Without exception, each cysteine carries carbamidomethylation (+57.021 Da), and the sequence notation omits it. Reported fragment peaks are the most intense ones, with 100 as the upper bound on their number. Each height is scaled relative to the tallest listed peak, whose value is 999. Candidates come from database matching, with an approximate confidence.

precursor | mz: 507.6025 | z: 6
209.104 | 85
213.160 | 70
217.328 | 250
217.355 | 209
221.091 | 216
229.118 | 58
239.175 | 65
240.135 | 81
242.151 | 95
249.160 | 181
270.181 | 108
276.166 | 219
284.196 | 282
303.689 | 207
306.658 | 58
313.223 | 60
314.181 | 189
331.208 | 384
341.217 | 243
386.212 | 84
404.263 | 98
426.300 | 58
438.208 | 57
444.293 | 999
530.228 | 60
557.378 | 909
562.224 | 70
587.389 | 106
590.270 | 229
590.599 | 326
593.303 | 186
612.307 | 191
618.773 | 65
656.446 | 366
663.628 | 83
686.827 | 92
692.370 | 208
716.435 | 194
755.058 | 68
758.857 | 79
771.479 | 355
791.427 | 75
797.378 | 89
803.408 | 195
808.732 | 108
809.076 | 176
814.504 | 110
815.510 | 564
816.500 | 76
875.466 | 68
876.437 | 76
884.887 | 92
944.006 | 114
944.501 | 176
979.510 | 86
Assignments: 444.293 [y4], 557.378 [y5], 331.208 [y3], 656.446 [y6], 771.479 [y7], 284.196 [b3], 341.217 [int AVIG], 314.181 [y3-NH3], 944.501 [y17^2+ iso1], 944.006 [y17^2+], 270.181 [int VIG], 808.732 [y23^3+], 979.510 [y18^2+], 875.466 [y16^2+]
Candidate: IAVIGYGSQGHAHAQNLRDSGHDVIIGVR
Assignment confidence: 90%
Chemical formula: C131H210N44O40; Precursor mass error: -1.2 ppm; Matched intensity: 44%; Source protein: Ketol-acid reductoisomerase (NADP(+)) (ilvC, Q8DW43); Protein's organism: Streptococcus mutans

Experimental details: The sample is from Streptococcus mutans serotype C. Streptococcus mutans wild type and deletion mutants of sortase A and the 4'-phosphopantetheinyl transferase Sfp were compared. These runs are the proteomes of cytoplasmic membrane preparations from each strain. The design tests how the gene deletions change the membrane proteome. Conditions of this sample: material: cytoplasmic membrane; medium: Terleckyj defined medium; genotype: wild type. The digest was prepared with trypsin. Note that the instrument was Q Exactive HF.